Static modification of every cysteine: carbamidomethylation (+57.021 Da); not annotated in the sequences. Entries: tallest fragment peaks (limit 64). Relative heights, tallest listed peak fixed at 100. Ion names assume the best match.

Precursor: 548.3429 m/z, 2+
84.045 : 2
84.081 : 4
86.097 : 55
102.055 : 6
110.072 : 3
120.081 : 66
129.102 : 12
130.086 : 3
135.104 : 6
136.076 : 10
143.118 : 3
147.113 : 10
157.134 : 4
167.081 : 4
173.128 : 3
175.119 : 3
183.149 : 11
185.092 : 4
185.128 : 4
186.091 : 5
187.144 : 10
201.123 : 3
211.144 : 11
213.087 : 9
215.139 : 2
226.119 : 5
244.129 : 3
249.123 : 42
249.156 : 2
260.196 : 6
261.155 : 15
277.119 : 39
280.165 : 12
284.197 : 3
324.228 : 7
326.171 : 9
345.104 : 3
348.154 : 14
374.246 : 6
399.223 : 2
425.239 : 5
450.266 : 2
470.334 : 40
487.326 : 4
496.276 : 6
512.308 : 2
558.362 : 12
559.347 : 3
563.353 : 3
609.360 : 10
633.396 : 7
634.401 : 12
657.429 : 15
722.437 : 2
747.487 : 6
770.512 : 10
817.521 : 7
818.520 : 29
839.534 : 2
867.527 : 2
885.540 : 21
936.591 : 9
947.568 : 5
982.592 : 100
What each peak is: 147.113 = y1 +K, 261.155 = y2 +N, 487.326 = y4 +LI, 558.362 = y5 +A, 657.429 = y6 +V, 770.512 = y7 +I, 885.540 = y8 +S[Formyl], 982.592 = y9 +P, 211.144 = b2 +IP, 326.171 = b3 +S[Formyl], 609.360 = b6 +IVA, 722.437 = b7 +L, 129.102 = y1-H2O, 130.086 = y1-NH3, 244.129 = y2-NH3, 867.527 = y8-H2O, 817.521 = b8-H2O, 183.149 = a2, 157.134 = internal AL-CO, 185.092 = internal PS[Formyl]-CO, 185.128 = internal AL, 213.087 = internal PS[Formyl], 284.197 = internal IVA, 399.223 = internal S[Formyl]IVA, 425.239 = internal PS[Formyl]IV, 496.276 = internal PS[Formyl]IVA, 84.081 = immonium K-NH3, 86.097 = immonium L/I
Match: IPS[Formyl]IVALINK - fairly high
Calculated mass: 1094.6699 Da
Matched intensity: 48%
Backbone bonds with an ion: 9 of 9
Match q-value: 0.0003
Protein match: Phragmoplastin DRP1C (DRP1C, Q8LF21)
Position in protein: 300-309
Species: Arabidopsis thaliana
Precursor neutral mass: 1094.671 Da
Stretches of unproven order: none

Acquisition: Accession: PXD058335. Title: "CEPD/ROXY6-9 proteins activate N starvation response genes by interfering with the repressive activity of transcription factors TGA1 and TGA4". The sample was obtained from Arabidopsis thaliana. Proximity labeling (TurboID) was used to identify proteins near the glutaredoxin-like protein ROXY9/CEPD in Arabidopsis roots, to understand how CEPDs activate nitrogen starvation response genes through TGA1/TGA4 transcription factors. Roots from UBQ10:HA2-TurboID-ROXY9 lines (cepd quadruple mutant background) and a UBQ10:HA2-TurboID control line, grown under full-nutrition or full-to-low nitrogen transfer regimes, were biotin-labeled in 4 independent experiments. Sample conditions: strain: Col-0; material: root; treatment: biotin 150 µM, 1 h; extract: streptavidin pull-down of biotinylated proteins. The proteins had been digested by trypsin. Recorded on Q Exactive HF. Fragment peaks have been charge-reduced to 1+ wherever their charge could be determined.